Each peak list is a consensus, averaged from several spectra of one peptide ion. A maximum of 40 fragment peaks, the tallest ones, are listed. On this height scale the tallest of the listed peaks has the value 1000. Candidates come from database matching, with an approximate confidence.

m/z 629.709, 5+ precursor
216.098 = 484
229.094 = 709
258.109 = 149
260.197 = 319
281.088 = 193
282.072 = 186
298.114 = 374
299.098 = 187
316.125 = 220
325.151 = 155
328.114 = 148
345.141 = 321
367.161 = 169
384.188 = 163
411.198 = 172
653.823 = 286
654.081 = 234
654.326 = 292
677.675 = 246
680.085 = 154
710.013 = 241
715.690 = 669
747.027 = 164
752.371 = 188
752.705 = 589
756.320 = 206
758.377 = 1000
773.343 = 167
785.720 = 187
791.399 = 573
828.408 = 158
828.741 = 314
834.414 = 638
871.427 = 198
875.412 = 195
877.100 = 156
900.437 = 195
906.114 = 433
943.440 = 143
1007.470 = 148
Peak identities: 260.197: y2 +LK | 677.675: y16 3+ | 715.690: y17 3+ +N | 758.377: y18 3+ +Q | 791.399: y19 3+ +V | 834.414: y20 3+ +E | 877.100: y21 3+ +Q | 906.114: y22 3+ +S | 229.094: b2 +NN | 316.125: b3 +S | 773.343: b7 | 298.114: b3-H2O | 299.098: b3-NH3 | 411.198: b4-H2O | 756.320: b7-NH3 | 216.098: internal-SQ | 258.109: internal-QE | 345.141: internal-SQE
Peptide call: NNSLSQEVQNAQHQREELERENNHLK (prob. 90%)
PTMs: none
Formula: C127H206N46O48
Source protein: Cell division protein ZapB (zapB, P0AF36)
Location: 36-61
Protein's organism: Escherichia coli

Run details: Species sampled: Escherichia coli. Peptide fragmentation: HCD.